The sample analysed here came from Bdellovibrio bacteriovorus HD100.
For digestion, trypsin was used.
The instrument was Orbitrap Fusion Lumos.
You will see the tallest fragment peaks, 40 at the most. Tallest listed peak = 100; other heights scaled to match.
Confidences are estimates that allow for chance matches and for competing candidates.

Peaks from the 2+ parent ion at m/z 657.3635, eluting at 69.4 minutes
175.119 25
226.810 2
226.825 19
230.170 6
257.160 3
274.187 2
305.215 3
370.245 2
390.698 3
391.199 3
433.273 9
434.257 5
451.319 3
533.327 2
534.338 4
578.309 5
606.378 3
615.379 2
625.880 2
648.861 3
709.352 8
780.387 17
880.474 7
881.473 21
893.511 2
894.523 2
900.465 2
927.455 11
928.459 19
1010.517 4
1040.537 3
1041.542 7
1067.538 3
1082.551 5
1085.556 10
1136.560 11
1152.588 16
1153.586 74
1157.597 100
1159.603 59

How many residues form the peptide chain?
Peptide length = 9 residues.

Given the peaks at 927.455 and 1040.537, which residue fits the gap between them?
Delta = 113.082; match: leucine or isoleucine (L/I) (residue mass 113.084).

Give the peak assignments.
- 175.119: y1 +R
- 274.187: y2 +V
- 534.338: y4 +FL
- 880.474: y8
- 434.257: b1 +[TMTpro]-E
- 578.309: b3 +GS
- 709.352: b4 +M
- 780.387: b5 +A
- 927.455: b6 +F
- 1040.537: b7 +L
- 257.160: y2-NH3
- 370.245: y3-NH3
- 305.215: whole tag

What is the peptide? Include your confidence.
[TMTpro]-EGSMAFLVR [99%]